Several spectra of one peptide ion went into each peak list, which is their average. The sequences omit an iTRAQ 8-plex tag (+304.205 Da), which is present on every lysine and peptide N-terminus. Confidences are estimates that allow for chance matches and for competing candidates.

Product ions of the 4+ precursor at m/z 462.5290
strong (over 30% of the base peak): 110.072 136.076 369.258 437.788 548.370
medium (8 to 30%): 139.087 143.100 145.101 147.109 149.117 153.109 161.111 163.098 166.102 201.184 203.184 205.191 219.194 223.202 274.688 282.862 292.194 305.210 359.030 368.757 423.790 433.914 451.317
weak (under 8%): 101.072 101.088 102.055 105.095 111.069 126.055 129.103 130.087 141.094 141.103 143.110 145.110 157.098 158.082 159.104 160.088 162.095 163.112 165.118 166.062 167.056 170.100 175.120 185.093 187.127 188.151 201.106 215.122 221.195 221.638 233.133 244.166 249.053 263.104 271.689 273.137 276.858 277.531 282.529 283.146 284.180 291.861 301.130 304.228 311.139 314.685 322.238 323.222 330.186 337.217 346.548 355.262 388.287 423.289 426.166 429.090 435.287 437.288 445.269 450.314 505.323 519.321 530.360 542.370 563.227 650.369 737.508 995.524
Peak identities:
ion	m/z
y1	451.32
y2	548.37
y2(2+)	274.69
b1	737.51
b1(2+)	369.26
b2(2+)	437.79
b2(3+)	292.19
b3(2+)	519.32
b3(3+)	346.55
b5(2+)	650.37
b5(3+)	433.91
y2-H2O	530.36
int FD	263.10
int HY-CO	273.14
int YF-CO	283.15
int HY	301.13
int YF	311.14
int YFD	426.17
int HYFD	563.23
immonium H	110.07
immonium Y	136.08
cleaved tag	305.21
First choice: KHYFDPK
P(correct): 0.95
Modified residues: only the fixed ones | Theoretical neutral mass: 1846.0869 Da | Matched intensity: 51% | From protein: Dihydrolipoyl dehydrogenase (lpdA, P0A9P0) | Location: 339-345 | Organism: Escherichia coli

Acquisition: This sample is of Escherichia coli origin. MS/MS fragmentation: HCD.